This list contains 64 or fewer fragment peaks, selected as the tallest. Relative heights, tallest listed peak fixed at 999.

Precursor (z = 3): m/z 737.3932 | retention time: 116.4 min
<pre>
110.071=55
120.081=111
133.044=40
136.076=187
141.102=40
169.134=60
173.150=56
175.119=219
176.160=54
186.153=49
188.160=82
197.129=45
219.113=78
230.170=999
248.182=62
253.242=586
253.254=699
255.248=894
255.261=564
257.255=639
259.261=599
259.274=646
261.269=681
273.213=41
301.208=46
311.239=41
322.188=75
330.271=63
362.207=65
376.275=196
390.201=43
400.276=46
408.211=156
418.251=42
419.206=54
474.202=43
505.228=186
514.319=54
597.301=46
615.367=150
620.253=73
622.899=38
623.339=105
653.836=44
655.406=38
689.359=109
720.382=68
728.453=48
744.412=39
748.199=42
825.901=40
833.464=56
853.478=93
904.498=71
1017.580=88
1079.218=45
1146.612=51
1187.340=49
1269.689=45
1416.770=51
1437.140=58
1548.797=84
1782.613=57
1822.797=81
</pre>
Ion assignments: imm F (120.08) | imm C(cam) (133.04) | y1 (175.12) | cleaved tag (230.17) | y2 (322.19) | a1 (362.21) | b1 (390.20) | y3-NH3 (419.21) | b2 (505.23) | b6^2 (597.30) | b3 (620.25) | b7^2 (653.84) | b8^2 (689.36) | y6 (720.38) | y7 (833.46) | y13^2 (853.48) | y8 (904.50) | y9 (1017.58) | y10 (1146.61)
Suggested sequence: (tmt)-C(cam)N(deam)DK(tmt)SELAIQGVNFR, probable
Mods: a TMT 6/10/11-plex tag on the N-terminus, carbamidomethylation on C1, deamidation on N2 and a TMT 6/10/11-plex tag on K4
Elemental formula: C89[13C]8H158N24[15N]2O30S
Precursor error: +0.5 ppm
Matched intensity: 24%
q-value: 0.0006
Taxon: Mytilus galloprovincialis
Observed mass: 2209.158 Da
Stretches of unproven order: K4-S5, Q10-N13

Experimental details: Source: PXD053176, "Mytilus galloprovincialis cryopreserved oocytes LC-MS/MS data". The sample comes from Mytilus galloprovincialis. Recorded for this sample: material: oocytes; multiplexed conditions: seawater control, DMSO 1.5 M, ethylene glycol 1.5 M, each cryoprotectant with flash freezing or monitored slow freezing; fraction: 4. Digestion: trypsin. The instrument used was LTQ Orbitrap Elite.